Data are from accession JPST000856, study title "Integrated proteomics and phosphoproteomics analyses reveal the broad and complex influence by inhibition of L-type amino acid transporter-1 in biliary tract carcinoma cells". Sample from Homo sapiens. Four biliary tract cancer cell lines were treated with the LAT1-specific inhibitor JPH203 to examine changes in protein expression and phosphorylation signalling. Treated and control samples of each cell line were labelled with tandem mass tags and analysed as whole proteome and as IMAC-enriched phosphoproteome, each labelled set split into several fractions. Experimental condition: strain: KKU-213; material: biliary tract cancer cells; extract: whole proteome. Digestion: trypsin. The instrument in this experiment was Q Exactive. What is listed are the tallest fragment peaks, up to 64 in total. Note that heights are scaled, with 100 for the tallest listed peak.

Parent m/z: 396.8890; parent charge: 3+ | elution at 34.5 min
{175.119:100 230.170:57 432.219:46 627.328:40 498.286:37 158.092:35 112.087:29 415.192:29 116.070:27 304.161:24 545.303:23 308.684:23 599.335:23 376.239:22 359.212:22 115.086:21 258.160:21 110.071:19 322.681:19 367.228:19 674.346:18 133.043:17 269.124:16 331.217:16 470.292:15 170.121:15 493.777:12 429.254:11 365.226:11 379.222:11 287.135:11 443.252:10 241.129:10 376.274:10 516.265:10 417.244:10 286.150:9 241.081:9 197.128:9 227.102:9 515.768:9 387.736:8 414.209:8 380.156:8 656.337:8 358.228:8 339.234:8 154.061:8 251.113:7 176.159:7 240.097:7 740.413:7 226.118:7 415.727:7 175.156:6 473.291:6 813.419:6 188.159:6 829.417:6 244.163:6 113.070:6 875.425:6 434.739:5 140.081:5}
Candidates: {"(+229.16)-EREIQER": "tentative, 50%", "(+229.16)-ERELQER": "tentative, 50%"}
Marked peaks (top candidate): immonium R-NH3 = 112.09, y1-NH3 = 158.09, y1 = 175.12, whole tag = 230.17, b2 2+ = 258.16, y2-H2O = 286.15, y2-NH3 = 287.14, y2 = 304.16, b3 2+ = 322.68, a1 = 331.22, b1 = 359.21, b4 2+ = 379.22, y3-H2O = 414.21, y3-NH3 = 415.19, y6 2+ = 415.73, y3 = 432.22, b5-NH3 2+ = 434.74, b5 2+ = 443.25, b2-NH3 = 498.29, y4 = 545.30, b3-NH3 = 627.33, y5-H2O = 656.34, y5 = 674.35, b4-NH3 = 740.41, y6-NH3 = 813.42